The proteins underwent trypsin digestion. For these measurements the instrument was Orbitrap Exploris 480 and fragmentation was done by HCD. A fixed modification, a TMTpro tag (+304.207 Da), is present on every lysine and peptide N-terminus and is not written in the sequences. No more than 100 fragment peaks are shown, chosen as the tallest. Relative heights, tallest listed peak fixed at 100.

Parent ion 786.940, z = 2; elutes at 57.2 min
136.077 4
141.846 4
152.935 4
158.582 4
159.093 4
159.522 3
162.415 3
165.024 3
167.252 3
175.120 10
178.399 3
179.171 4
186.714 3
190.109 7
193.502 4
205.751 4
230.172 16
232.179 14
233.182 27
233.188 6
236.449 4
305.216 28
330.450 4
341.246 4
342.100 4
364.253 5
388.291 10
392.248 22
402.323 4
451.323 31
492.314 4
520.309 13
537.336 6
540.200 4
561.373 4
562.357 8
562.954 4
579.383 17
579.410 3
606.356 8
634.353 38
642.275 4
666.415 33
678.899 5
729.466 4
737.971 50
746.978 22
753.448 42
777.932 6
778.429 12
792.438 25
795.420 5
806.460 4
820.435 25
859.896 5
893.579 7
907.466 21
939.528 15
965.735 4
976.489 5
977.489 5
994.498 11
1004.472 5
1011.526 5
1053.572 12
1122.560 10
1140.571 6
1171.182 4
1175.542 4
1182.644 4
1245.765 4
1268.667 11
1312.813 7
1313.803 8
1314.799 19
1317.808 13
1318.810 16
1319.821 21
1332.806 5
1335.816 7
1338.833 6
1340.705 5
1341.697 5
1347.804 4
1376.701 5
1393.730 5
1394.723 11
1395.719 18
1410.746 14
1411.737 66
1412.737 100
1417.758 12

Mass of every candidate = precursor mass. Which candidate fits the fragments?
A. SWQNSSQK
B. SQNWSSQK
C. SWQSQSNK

B, peptide SQNWSSQK. The number of matched b and y ions is 9 for A, 13 for B and 3 for C.

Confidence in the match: very high, 99%
Peaks accounted for: 159.09 Imm-W; 305.22 cleaved tag; 364.25 a1; 392.25 b1; 451.32 y1; 492.31 a2; 520.31 b2; 561.37 y2-H2O; 562.36 y2-NH3; 579.38 y2; 606.36 a3; 634.35 b3; 666.42 y3; 753.45 y4; 777.93 parent-H2O(2+); 778.43 parent-NH3(2+); 792.44 a4; 820.44 b4; 907.47 b5; 939.53 y5; 976.49 b6-H2O; 977.49 b6-H2O 13C; 994.50 b6; 1053.57 y6; 1122.56 b7